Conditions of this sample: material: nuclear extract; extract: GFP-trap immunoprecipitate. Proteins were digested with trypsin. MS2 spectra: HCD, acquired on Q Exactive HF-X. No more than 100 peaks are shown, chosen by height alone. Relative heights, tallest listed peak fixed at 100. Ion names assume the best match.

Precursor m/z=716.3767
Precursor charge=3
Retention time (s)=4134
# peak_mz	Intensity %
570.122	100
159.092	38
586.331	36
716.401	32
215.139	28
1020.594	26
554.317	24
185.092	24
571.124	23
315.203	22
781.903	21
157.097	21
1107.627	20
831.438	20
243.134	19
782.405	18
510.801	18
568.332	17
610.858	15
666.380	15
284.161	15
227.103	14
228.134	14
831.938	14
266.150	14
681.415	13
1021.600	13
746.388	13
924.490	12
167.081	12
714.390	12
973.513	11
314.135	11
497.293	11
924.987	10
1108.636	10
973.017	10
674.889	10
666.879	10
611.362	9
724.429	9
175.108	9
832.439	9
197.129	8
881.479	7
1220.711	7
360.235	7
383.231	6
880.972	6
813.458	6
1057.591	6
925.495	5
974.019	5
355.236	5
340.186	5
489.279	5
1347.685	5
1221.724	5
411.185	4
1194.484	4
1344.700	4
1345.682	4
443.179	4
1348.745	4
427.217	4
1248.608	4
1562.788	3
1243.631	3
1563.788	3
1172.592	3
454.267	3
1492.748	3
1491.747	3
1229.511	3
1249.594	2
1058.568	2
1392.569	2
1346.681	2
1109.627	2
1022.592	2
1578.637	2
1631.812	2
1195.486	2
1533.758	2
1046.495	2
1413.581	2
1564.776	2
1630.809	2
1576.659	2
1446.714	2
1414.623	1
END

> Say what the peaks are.
175.11 is a2 | 185.09 is b2-H2O | 266.15 is internal PSV-H2O | 284.16 is internal PSV | 315.20 is y3 | 383.23 is internal PSVV | 454.27 is internal PSVVA | 746.39 is y14++ | 781.90 is y15++ | 782.41 is y15++ isotope | 831.44 is y16++ | 831.94 is y16++ isotope | 832.44 is y16++ 2nd isotope | 880.97 is y17++ | 881.48 is y17++ isotope | 924.49 is y18++ | 924.99 is y18++ isotope | 925.50 is y18++ 2nd isotope | 973.02 is y19++ | 973.51 is y19++ isotope | 974.02 is y19++ 2nd isotope | 1057.59 is y10 | 1172.59 is y11 | 1243.63 is y12 | 1344.70 is y13 | 1491.75 is y14 | 1492.75 is y14 isotope | 1562.79 is y15 | 1563.79 is y15 isotope

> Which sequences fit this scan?
TTPSVVAFTADGERLVGMPAK
Posterior probability: 0.99
Likely co-fragmented peptide: LEPSPESEAVEKDEDYWEVQISPELLAHGRK [z=5] - 243.13 is b2 | 340.19 is b3 | 360.24 is y3 | 427.22 is b4 | 497.29 is y4 | 568.33 is y5 | 681.42 is y6 | 1020.59 is y9 | 1107.63 is y10 | 1220.71 is y11